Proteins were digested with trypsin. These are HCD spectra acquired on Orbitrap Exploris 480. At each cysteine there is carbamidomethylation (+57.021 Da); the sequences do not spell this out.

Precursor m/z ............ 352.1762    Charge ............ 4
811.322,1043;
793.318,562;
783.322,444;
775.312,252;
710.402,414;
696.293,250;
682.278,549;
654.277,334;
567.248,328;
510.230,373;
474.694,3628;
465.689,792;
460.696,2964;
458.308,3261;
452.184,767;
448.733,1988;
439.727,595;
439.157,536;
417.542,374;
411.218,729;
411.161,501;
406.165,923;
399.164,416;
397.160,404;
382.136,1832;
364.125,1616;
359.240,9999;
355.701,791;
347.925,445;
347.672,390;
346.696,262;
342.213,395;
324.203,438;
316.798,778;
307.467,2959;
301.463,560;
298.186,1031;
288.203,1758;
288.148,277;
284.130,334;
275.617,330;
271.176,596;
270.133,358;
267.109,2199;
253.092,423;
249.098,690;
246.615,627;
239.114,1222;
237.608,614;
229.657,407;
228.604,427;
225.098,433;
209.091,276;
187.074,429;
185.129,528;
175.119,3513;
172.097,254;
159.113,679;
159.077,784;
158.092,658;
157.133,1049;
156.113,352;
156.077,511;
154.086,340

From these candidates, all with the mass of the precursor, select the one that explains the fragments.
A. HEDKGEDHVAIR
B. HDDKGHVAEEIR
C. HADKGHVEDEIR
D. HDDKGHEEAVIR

HEDKGEDHVAIR, choice A. Count of matched b and y ions: 18 for A, 3 for B, 2 for C and 7 for D.

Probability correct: 0.99
Annotated peaks: {"175.12": "y1+", "288.20": "y2+", "359.24": "y3+", "458.31": "y4+", "229.66": "y4++", "298.19": "y5++", "355.70": "y6++", "448.73": "y8++", "267.11": "b2+", "382.14": "b3+", "510.23": "b4+", "567.25": "b5+", "284.13": "b5++", "696.29": "b6+", "811.32": "b7+", "406.17": "b7++", "474.69": "b8++", "316.80": "b8+++", "158.09": "y1-NH3+", "271.18": "y2-NH3+", "342.21": "y3-NH3+", "346.70": "y6-H2O++", "411.22": "y7-H2O++", "439.73": "y8-H2O++", "249.10": "b2-H2O+", "364.13": "b3-H2O+", "246.62": "b4-H2O++", "275.62": "b5-NH3++", "793.32": "b7-H2O+", "397.16": "b7-H2O++", "465.69": "b8-H2O++", "239.11": "a2+", "783.32": "a7+", "347.67": "precursor-H2O++++", "157.13": "int(AI-CO)", "185.13": "int(AI)", "225.10": "int(DH-CO)", "253.09": "int(DH)", "439.16": "int(GEDH)", "347.93": "precursor-H2O++++ isotope"}